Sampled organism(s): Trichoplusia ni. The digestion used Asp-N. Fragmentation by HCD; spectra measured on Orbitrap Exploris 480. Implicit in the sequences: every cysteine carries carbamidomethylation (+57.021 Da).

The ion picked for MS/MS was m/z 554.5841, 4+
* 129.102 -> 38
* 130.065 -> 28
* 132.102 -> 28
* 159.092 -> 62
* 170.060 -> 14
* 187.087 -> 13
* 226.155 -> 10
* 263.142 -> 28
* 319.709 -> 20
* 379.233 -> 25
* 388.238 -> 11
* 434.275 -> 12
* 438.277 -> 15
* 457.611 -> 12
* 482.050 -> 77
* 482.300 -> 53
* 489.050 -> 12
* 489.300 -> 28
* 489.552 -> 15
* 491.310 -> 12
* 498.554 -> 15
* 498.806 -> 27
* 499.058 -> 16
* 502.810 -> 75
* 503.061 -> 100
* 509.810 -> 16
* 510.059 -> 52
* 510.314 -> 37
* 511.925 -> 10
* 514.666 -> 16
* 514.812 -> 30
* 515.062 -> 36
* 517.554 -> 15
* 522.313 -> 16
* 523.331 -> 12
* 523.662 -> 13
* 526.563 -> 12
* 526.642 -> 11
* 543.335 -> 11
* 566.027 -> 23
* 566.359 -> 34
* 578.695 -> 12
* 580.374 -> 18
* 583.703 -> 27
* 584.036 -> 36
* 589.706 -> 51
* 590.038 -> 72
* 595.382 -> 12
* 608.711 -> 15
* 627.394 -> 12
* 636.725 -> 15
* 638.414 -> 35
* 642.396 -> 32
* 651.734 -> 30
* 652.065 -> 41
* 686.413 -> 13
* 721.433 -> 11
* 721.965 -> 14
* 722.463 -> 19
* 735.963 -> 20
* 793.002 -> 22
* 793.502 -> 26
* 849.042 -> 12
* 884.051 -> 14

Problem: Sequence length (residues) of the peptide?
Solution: The peptide has 19 residues.

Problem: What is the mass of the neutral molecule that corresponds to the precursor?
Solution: 2214.307 Da. Working: subtract the proton mass 1.00728 from the m/z, then multiply by 4.

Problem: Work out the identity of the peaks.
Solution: 590.038 -> b16^3 iso1, 159.092 -> immonium W, 589.706 -> b16^3, 652.065 -> b17^3 iso1, 510.314 -> b5, 638.414 -> b6, 566.359 -> b15^3 iso1, 651.734 -> b17^3, 263.142 -> y2, 132.102 -> y1, 379.233 -> b7-H2O^2, 566.027 -> b15^3, 735.963 -> b13^2, 319.709 -> b6^2, 884.051 -> b16^2, 523.662 -> b14^3 iso1, 523.331 -> b14^3, 491.310 -> int PKKH, 388.238 -> b7^2, 526.642 -> y13^3

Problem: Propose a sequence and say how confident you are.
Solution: ARGPKKHLKRLNAPKAWML (99%)

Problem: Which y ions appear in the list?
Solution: y1, y2 and y13.